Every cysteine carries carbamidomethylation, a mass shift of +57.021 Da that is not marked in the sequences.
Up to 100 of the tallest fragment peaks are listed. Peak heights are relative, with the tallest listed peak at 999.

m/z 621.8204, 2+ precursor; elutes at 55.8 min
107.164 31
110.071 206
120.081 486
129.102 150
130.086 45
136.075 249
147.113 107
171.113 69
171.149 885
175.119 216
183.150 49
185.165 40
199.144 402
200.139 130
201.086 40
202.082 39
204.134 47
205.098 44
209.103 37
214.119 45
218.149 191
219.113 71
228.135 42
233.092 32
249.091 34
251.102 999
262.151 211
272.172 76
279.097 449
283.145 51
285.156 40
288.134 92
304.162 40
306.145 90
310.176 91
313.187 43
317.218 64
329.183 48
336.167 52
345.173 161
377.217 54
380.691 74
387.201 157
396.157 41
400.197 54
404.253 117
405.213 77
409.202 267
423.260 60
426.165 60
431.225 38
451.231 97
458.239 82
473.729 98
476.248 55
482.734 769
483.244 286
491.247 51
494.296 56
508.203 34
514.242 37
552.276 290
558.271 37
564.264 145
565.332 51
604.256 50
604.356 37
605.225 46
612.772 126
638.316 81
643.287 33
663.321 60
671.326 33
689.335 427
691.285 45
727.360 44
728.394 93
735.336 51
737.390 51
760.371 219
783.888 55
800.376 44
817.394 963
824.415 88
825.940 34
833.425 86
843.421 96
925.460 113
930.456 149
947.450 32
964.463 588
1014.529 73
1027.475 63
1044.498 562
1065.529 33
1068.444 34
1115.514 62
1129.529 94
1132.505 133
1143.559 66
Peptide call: VVNSDYAAIYK
Chance of being right: 99%
Modified residues: none
Formula: C57H87N13O18
Theoretical neutral mass: 1241.6292 Da
Mass error: -2.4 ppm
Residues the ladder does not order: none
Marked peaks: 129.102 y1-H2O+, 130.086 y1-NH3+, 136.075 Y immonium, 147.113 y1+, 171.149 a2+, 199.144 b2+, 306.145 internal-YAA, 310.176 y2+, 313.187 b3+, 423.260 y3+, 494.296 y4+, 514.242 y9-NH3++, 565.332 y5+, 728.394 y6+, 843.421 y7+, 930.456 y8+, 1027.475 y9-NH3+, 1044.498 y9+, 1143.559 y10+
Probable second peptide in the scan: DYFGAHTFER, 2+, precursor 621.78. Ions: 175.119 y1+, 279.097 b2+, 304.162 y2+, 426.165 b3+, 451.231 y3+, 552.276 y4+, 689.335 y5+, 691.285 b6+, 760.371 y6+, 817.394 y7+, 964.463 y8+, 1068.444 b9+

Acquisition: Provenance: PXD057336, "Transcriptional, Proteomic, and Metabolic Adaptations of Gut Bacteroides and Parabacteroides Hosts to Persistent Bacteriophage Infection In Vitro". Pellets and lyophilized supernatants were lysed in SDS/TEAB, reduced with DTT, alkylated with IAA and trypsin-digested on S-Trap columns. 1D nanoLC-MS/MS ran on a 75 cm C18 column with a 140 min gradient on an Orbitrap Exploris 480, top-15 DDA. Digested with trypsin. Spectra were recorded on Orbitrap Exploris 480 using HCD fragmentation.